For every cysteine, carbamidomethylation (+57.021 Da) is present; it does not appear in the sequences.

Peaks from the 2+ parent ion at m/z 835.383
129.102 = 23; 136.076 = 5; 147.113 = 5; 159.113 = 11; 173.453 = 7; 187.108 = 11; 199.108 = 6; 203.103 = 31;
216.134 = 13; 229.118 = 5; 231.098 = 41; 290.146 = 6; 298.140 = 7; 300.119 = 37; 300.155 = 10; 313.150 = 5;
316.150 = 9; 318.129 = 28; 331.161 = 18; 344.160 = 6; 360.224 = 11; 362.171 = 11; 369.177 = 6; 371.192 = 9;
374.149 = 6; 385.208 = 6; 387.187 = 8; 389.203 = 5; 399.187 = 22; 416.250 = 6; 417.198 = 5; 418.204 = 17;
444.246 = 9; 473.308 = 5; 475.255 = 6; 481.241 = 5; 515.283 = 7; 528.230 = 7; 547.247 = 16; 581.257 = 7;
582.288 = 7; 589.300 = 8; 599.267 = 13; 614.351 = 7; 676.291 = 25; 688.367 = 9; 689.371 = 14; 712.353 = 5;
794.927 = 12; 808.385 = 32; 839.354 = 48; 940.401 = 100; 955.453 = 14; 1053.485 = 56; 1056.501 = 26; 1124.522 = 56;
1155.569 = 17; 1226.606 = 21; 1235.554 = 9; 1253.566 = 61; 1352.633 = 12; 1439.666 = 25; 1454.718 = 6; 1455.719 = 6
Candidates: {"TESVEALTYEEQRD": "99%"}
Modified residues: none; Elemental formula: C69H108N18O30; Theoretical neutral mass: 1668.7479 Da; Backbone bonds with an ion: 11 of 13; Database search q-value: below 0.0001
Matched peaks:
136.076  immonium Y
159.113  internal-SV-CO
187.108  internal-SV
203.103  a2
229.118  internal-VE
231.098  b2
290.146  y2
298.140  internal-ESV-H2O
300.119  b3-H2O
300.155  internal-VEA
316.150  internal-ESV
318.129  b3
387.187  internal-SVEA
389.203  a4
399.187  b4-H2O
417.198  b4
418.204  y3
528.230  b5-H2O
547.247  y4
599.267  b6-H2O
676.291  y5
712.353  b7-H2O
839.354  y6
940.401  y7
1053.485  y8
1124.522  y9
1235.554  y10-H2O
1253.566  y10
1352.633  y11
1439.666  y12
Another precursor seems to contribute: SKDIAVTFPETYGNK/2 at m/z 835.43, with y1 147.113, b2 216.134, b3 331.161, b4 444.246, y4 481.241, b5 515.283, y5 582.288, b6 614.351, y7 808.385, y8 955.453, y9 1056.501, y10 1155.569, y11 1226.606, y13 1454.718

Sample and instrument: The study covers Sulfurospirillum multivorans and Sulfurospirillum cavolei NBRC 109482. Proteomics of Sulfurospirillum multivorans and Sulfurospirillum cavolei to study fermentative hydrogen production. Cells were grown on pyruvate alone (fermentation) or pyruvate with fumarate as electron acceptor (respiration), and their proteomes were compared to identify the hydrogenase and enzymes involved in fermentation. Sample conditions: material: cells; extract: crude extract, short SDS gel cleanup. The proteins had been digested by trypsin. Instrument: Orbitrap Fusion; fragmentation: HCD.